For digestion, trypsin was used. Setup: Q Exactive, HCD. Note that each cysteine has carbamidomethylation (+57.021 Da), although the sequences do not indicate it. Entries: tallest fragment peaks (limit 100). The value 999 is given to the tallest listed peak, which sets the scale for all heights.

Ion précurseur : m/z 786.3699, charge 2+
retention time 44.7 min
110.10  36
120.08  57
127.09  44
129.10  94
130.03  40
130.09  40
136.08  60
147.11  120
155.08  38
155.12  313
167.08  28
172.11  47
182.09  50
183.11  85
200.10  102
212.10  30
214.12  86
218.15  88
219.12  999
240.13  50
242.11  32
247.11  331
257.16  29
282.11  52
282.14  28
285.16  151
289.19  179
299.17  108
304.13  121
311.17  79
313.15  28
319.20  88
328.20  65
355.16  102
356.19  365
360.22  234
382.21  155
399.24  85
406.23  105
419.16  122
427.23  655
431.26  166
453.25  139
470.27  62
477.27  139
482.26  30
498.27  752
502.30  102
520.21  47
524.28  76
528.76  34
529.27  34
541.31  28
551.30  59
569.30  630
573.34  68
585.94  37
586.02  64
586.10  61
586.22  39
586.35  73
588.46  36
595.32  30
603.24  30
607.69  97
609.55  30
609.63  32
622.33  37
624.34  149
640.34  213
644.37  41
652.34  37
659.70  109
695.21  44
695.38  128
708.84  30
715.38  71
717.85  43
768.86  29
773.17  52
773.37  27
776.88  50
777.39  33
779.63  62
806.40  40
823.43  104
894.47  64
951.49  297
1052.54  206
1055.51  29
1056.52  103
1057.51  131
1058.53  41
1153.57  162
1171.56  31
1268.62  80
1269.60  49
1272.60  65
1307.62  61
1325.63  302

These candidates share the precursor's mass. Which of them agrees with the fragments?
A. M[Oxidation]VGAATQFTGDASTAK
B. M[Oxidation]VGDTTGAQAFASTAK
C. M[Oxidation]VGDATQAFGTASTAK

Answer: B (M[Oxidation]VGDTTGAQAFASTAK).

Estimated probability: 99%
Annotation: 120.08 (immonium F) | 129.10 (y1-H2O) | 130.09 (y1-NH3) | 147.11 (y1) | 183.11 (b2-CH4SO) | 218.15 (y2) | 219.12 (a2) | 240.13 (b3-CH4SO) | 247.11 (b2) | 304.13 (b3) | 319.20 (y3) | 355.16 (b4-CH4SO) | 406.23 (y4) | 419.16 (b4) | 477.27 (y5) | 520.21 (b5) | 603.24 (b6-H2O) | 624.34 (y6) | 695.38 (y7) | 806.40 (y8-NH3) | 823.43 (y8) | 894.47 (y9) | 951.49 (y10) | 1052.54 (y11) | 1153.57 (y12) | 1268.62 (y13) | 1307.62 (y14-H2O) | 1325.63 (y14)